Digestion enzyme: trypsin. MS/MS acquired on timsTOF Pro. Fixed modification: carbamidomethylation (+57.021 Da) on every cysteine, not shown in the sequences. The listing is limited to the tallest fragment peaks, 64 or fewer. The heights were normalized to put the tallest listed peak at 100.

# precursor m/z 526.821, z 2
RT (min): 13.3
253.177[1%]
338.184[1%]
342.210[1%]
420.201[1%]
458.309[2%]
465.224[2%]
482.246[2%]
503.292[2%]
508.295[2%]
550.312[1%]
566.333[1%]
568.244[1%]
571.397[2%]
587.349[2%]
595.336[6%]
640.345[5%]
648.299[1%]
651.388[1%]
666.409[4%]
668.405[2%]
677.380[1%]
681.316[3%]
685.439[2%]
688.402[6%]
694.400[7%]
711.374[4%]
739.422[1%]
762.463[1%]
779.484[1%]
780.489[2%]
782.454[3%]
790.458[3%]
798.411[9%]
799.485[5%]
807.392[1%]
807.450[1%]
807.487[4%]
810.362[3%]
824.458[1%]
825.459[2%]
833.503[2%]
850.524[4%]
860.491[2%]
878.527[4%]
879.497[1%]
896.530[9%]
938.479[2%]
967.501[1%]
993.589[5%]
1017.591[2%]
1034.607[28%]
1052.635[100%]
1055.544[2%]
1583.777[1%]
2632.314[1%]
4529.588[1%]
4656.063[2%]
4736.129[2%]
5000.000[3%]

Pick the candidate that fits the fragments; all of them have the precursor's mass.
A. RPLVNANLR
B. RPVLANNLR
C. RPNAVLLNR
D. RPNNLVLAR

Option D. The counts of b and y ions that match are 4 for A, 4 for B, 5 for C and 10 for D.

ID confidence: 99%
Annotation: 458.31 [y4] | 571.40 [y5] | 685.44 [y6] | 799.49 [y7] | 896.53 [y8] | 482.25 [b4] | 595.34 [b5] | 694.40 [b6] | 807.49 [b7] | 878.53 [b8] | 342.21 [y3-NH3] | 668.41 [y6-NH3] | 782.45 [y7-NH3] | 879.50 [y8-NH3] | 465.22 [b4-NH3] | 677.38 [b6-NH3] | 790.46 [b7-NH3] | 666.41 [a6] | 850.52 [a8] | 1052.64 [precursor] | 651.39 [int PNNLVL]